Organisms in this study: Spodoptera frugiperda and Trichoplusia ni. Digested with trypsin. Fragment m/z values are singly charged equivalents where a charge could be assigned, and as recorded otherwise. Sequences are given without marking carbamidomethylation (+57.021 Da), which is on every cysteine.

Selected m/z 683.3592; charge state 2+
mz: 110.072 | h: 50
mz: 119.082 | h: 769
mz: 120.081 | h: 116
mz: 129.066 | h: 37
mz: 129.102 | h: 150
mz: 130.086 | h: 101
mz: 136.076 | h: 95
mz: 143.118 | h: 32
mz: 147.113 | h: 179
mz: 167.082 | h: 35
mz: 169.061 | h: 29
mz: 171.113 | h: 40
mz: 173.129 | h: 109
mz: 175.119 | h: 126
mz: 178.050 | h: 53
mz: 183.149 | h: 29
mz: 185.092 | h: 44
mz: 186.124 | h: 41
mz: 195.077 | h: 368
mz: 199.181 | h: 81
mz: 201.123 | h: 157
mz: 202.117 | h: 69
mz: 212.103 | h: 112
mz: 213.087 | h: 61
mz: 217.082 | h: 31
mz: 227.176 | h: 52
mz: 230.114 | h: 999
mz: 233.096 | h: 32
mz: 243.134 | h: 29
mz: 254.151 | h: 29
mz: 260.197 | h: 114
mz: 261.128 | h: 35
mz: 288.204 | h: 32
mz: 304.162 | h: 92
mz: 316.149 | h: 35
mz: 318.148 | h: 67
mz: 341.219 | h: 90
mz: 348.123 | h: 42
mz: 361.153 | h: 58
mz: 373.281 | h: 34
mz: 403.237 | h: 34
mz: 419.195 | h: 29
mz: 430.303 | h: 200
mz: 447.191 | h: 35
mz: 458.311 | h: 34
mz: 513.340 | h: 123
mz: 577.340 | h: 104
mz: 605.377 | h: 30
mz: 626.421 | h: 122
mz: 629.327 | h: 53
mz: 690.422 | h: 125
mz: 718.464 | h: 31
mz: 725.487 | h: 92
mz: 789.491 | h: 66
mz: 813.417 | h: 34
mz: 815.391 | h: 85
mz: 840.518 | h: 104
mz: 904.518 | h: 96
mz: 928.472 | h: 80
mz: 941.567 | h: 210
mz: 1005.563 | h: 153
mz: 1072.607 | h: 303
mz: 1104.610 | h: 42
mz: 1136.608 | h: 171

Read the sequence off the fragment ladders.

The 2+ precursor at m/z 683.3592 corresponds to a neutral mass of 1364.704 Da.

y ions, from the C-terminus, starting at water plus a proton (19.018):
y1 147.113: +128.095 = K
y2 260.197: +113.084 = L/I
y3 373.281: +113.084 = L/I
y4 430.303: +57.022 = G
y5 577.340: +147.037 = M(+15.99)
y6 690.422: +113.082 = L/I
y7 789.491: +99.069 = V
y8 904.518: +115.027 = D
y9 1005.563: +101.045 = T
y10 1136.608: +131.045 = M
Last y ion to MH+: 229.10 = a gap consistent with Q + T

Start at 1.007 (a proton) and follow the b series from the N-terminus:
b2 230.114: +229.107 = a gap consistent with Q + T
b3 361.153: +131.039 = M

The steps fix [gap 229.107]MTDVLM[Oxidation]GLLK, where a mass stands for residues that they leave open. Any L could be I.

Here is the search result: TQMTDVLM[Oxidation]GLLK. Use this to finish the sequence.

TQ accounts for the 229.107 gap (calc. 229.106).
Calculated mass 1364.704 Da; observed 1364.704 Da.

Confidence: 0.99
Ion assignments:
147.11 y_1
260.20 y_2
373.28 y_3
430.30 y_4
577.34 y_5
690.42 y_6
789.49 y_7
904.52 y_8
1005.56 y_9
1136.61 y_10
230.11 b_2
361.15 b_3
129.10 y_1-H2O
130.09 y_1-NH3
513.34 y_5-CH4SO
626.42 y_6-CH4SO
840.52 y_8-CH4SO
941.57 y_9-CH4SO
1072.61 y_10-CH4SO
212.10 b_2-H2O
213.09 b_2-NH3
202.12 a_2
316.15 TDV internal
318.15 LM[Oxidation]G internal
348.12 MTD internal
447.19 MTDV internal